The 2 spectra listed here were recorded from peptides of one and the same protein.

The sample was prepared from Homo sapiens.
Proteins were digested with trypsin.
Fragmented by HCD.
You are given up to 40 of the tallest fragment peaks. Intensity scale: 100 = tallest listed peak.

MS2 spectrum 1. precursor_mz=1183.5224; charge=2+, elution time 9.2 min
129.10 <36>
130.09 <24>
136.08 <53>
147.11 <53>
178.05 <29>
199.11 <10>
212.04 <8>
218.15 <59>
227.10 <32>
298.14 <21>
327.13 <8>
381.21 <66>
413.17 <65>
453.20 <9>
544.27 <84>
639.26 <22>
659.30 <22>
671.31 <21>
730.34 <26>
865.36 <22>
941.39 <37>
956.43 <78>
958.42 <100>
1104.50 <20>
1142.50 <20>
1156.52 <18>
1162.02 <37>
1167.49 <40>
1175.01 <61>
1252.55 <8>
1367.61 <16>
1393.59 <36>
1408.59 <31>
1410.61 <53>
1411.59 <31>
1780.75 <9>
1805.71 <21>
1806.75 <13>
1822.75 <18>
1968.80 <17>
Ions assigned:
mz,ion
147.11,y1 +K
218.15,y2 +A
381.21,y3 +Y
544.27,y4 +Y
659.30,y5 +D
730.34,y6 +A
956.43,y8 +PE
1104.50,y20²⁺
671.31,b6
958.42,b9 +SAE
1410.61,b13
129.10,y1-H2O
130.09,y1-NH3
1806.75,y16-H2O
1167.49,b11-NH3
1393.59,b13-NH3
1968.80,b18-NH3
1175.01,prec-NH3²⁺
199.11,internal EP-CO
227.10,internal EP
298.14,internal AEP
327.13,internal YY
413.17,internal PEAD
453.20,internal EPEP
639.26,internal PEPEAD
136.08,imm. Y
Proposed peptides:
1. [Carbamyl]-DRVAGESAEPEPEPEADYYAK [0.99]

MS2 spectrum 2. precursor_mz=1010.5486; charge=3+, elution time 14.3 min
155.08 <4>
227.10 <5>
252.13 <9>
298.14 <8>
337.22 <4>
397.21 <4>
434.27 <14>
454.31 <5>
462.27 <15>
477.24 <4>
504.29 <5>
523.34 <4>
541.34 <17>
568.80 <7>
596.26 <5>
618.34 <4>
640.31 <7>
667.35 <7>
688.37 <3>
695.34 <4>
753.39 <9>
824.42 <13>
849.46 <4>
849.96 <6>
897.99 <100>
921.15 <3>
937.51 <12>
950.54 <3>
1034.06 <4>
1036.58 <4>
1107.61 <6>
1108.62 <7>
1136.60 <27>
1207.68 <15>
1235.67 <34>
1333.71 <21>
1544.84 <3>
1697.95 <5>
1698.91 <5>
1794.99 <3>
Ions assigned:
mz,ion
477.24,y4
640.31,y5 +Y
753.39,y6 +L
824.42,y7 +A
937.51,y8 +L
1036.58,y9 +V
1107.61,y10 +A
1333.71,y12 +PE
667.35,y12²⁺
849.46,y16²⁺
1794.99,y17 +P
897.99,y17²⁺
454.31,b4
541.34,b5 +S
950.54,b9
504.29,b10²⁺ +G
1136.60,b11 +E
568.80,b11²⁺
1235.67,b12 +V
618.34,b12²⁺
523.34,b5-H2O
1108.62,a11
1207.68,a12
155.08,internal PG
227.10,internal PE
252.13,internal PPG
298.14,internal PEA
397.21,internal PEAV
462.27,internal PPGPL
849.96,y16²⁺ isotope
Proposed peptides:
1. LRLASPPSQGEVPPGPLPEAVLALYNSTR [0.99]

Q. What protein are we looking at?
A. Transforming growth factor beta-1 proprotein (TGFB1, P01137).

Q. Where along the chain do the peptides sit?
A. LRLASPPSQGEVPPGPLPEAVLALYNSTR (57-85), DRVAGESAEPEPEPEADYYAK (86-106).

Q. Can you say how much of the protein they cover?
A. Coverage by residue: 50 of 390 (13%).